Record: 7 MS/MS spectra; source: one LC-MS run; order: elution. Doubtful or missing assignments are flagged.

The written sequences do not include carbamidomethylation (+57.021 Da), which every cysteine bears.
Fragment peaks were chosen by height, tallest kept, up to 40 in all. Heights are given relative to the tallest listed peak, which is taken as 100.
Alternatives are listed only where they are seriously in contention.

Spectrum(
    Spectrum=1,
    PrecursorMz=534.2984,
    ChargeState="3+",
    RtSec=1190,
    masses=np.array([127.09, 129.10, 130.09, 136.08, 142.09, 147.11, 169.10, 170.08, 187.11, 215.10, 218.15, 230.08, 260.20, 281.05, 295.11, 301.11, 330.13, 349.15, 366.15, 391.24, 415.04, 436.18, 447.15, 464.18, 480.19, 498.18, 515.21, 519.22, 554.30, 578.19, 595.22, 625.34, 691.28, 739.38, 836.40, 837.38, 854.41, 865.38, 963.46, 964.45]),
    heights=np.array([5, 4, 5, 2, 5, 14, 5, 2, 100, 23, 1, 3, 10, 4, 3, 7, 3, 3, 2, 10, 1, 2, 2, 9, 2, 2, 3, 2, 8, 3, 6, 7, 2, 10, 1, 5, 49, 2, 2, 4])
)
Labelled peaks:
mz,ion
129.10,y1-H2O
130.09,y1-NH3
147.11,y1
218.15,y2
625.34,b5-NH3
Possible identities:
1. KLRDEAGGSAWLVAK (0.60)
Precursor neutral mass: 1599.873 Da
Likely co-fragmented peptide: DVDNAYMIK/2 at m/z 534.75, with b2 215.10, y2 260.20, b3 330.13, y3 391.24, b5 515.21, y4 554.30, y6 739.38, y7 854.41

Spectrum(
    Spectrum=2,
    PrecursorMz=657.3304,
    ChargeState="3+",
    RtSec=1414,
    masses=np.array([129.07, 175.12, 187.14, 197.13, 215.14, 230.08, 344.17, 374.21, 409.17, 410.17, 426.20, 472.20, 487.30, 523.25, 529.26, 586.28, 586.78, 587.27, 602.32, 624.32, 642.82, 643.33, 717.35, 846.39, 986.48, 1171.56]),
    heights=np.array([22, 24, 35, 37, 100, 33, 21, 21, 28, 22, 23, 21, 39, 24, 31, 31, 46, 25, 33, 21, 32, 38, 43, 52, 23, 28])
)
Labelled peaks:
mz,ion
175.12,y1
215.14,a2
472.20,b4
529.26,y10^2+
586.28,y11^2+
587.27,y5
624.32,y6-CH4SO
642.82,y12^2+
643.33,y12^2+ M+1
986.48,y9
1171.56,y11
Possible identities:
1. EIDNLTINAGQLTHAM(ox)GR (0.90)
Elemental formula: C81H136N26O29S
Theoretical neutral mass: 1968.9687 Da
Precursor error: +0.3 ppm
Precursor neutral mass: 1968.969 Da
Stretches of unproven order: E1-N4, L5-T6, G10-T13, H14-G17

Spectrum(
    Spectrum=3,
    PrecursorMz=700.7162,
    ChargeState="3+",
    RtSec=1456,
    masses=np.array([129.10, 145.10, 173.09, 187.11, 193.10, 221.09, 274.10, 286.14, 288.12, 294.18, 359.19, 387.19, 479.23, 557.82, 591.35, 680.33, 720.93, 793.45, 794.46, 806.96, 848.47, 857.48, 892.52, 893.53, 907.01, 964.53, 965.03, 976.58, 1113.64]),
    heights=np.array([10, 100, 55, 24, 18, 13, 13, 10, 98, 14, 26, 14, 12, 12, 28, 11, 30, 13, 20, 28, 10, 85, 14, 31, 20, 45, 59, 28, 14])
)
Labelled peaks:
mz,ion
129.10,y1-H2O
145.10,a2
173.09,b2
274.10,int. TGD
286.14,int. ADV
288.12,b3
294.18,y2
359.19,a4
387.19,b4
591.35,y5
720.93,y13^2+
806.96,y15^2+
848.47,y16-H2O^2+
857.48,y16^2+
907.01,y17^2+
964.53,y18^2+
965.03,y18^2+ M+1
976.58,y9
1113.64,y10
Possible identities:
1. TADVTGDLTLHGVTKPVTFK (0.90)
Elemental formula: C94H154N24O30
Theoretical neutral mass: 2099.1263 Da
Precursor error: +0.2 ppm
Precursor neutral mass: 2099.127 Da
Stretches of unproven order: T1-A2, G6-D7, L8-L10, G12-K15, P16-T18, F19-K20

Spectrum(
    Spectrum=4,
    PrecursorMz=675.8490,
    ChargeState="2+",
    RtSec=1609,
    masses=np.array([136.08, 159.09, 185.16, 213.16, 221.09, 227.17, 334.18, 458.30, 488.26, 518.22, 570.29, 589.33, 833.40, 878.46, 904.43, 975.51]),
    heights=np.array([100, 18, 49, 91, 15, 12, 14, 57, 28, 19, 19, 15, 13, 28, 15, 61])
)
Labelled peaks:
mz,ion
136.08,immonium Y
221.09,b2
334.18,b3
589.33,y5
833.40,y7
904.43,y8
Possible identities:
1. GYLLAEDLAETR (0.90)
Elemental formula: C59H95N15O21
Theoretical neutral mass: 1349.6827 Da
Precursor error: +0.6 ppm
Precursor neutral mass: 1349.683 Da
Stretches of unproven order: G1-Y2, E6-D7, L8-R12

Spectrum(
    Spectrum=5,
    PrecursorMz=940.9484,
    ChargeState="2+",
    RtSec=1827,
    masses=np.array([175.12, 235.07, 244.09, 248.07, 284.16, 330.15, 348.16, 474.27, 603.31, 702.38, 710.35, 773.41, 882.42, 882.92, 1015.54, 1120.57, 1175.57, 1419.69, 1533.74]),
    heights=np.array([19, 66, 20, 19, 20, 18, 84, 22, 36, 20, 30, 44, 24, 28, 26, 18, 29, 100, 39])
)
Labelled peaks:
mz,ion
175.12,y1
235.07,b2
284.16,b3-CH4SO
330.15,b3-H2O
348.16,b3
474.27,y4
603.31,y5
702.38,y6
710.35,y12^2+
773.41,y7
1015.54,y9
1175.57,y10
1419.69,y12
1533.74,y13
Possible identities:
1. M(ox)SINPFCEIAVEEAVR (0.99)
Elemental formula: C80H129N21O27S2
Theoretical neutral mass: 1879.8808 Da
Precursor error: +0.8 ppm
Precursor neutral mass: 1879.882 Da
Stretches of unproven order: M1-S2, P5-F6, E8-I9, E13-V15

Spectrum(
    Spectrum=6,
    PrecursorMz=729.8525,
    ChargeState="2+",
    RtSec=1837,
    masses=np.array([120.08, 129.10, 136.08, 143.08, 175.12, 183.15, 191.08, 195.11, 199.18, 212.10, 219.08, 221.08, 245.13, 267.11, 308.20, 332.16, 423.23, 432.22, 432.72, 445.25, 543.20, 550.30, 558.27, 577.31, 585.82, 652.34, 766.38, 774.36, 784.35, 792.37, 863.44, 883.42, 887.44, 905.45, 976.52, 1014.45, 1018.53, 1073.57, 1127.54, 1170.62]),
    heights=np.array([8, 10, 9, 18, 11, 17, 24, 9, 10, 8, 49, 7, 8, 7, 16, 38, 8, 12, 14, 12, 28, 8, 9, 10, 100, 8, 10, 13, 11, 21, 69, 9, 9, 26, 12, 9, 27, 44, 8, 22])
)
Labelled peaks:
mz,ion
191.08,a2
219.08,b2
332.16,b3
445.25,b4
543.20,y4
558.27,b5-H2O
784.35,y6
883.42,y7
1014.45,y8
1127.54,y9
Possible identities:
1. SMLLMVLQHEEE (0.99)
Elemental formula: C62H103N15O21S2
Theoretical neutral mass: 1457.6894 Da
Precursor error: +0.7 ppm
Precursor neutral mass: 1457.690 Da
Stretches of unproven order: S1-M2, L7-Q8, H9-E12
Likely co-fragmented peptide: YLGHSSFILPPLPNTQFTR/3 at m/z 730.06, with y1 175.12, y3 423.23, y5 652.34, y6 766.38, b7 792.37, y7 863.44, b8 905.45, y8 976.52, b9 1018.53, y9 1073.57, y10 1170.62

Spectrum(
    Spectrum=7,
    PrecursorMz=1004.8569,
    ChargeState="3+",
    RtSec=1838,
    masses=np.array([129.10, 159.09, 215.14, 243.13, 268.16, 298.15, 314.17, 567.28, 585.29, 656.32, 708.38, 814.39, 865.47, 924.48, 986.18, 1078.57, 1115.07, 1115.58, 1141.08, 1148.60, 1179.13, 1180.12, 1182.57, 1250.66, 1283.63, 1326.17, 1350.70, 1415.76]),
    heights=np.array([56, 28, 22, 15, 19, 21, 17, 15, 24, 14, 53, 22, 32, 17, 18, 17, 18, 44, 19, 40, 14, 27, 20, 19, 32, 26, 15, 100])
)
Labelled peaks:
mz,ion
159.09,immonium W
215.14,a2
243.13,b2
268.16,int. PAV
314.17,b3
567.28,b6-H2O
585.29,b6
656.32,b7
708.38,y13^2+
814.39,int. PTWDWK
865.47,y15^2+
1115.07,y19^2+
1115.58,y19^2+ M+1
1148.60,y10
1179.13,y20^2+
1283.63,b12
1415.76,y13
Possible identities:
1. ELAAEAAKPTWDWKPAVANTELFNAIR (0.90)
Elemental formula: C138H210N36O40
Theoretical neutral mass: 3011.5505 Da
Precursor error: -0.5 ppm
Precursor neutral mass: 3011.549 Da
Stretches of unproven order: E1-L2, A4-A6, P9-D12, W13-K14, P15-V17, A18-R27

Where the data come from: Recorded for this sample: material: biological traces on historical clothing; extract: SDS-PAGE single band, trypsin digest. Digestion of the proteins employed trypsin. The experiment used Orbitrap Astral as its mass spectrometer.